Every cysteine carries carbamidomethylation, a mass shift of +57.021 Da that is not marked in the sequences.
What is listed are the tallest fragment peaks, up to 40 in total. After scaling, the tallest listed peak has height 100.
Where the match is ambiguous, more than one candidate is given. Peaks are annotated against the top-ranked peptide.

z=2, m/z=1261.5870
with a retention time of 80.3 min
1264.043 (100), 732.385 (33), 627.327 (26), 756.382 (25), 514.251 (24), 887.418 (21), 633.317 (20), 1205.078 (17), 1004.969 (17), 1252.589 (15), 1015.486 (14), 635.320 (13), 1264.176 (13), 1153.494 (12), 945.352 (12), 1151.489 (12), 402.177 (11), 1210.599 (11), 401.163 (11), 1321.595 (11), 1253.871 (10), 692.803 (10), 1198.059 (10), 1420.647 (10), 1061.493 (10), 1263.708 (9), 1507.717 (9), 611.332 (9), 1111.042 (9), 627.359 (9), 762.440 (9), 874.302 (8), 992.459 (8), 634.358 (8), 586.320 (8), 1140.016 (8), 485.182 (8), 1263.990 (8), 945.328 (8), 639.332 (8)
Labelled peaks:
m/z 633.317: y4
m/z 732.385: y5
m/z 1151.489: y9
m/z 1321.595: y11
m/z 1420.647: y12
m/z 1507.717: y13
m/z 1004.969: y17^2
m/z 1061.493: y18^2
m/z 1111.042: y19^2
m/z 401.163: b4
m/z 514.251: b5
m/z 627.327: b6
m/z 756.382: b7
m/z 887.418: b8
m/z 1015.486: b9
m/z 1252.589: precursor-H2O^2
Interpretation: DGEVLIEMQSVGICGSDVHYWK
Estimated probability: 65%
Alternatives: DGEVLLEMQSVGICGSDVHYWK (35%)
The I/L forms fit the peaks equally well.
Measured neutral mass: 2521.159 Da

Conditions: In terms of species, the sample is from Adineta vaga. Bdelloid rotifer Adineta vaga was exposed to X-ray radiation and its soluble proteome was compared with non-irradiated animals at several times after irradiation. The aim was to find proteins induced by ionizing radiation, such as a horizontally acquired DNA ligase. Sample details: material: whole animal soluble protein extract. Proteins were proteolysed with trypsin. Source instrument: timsTOF Pro.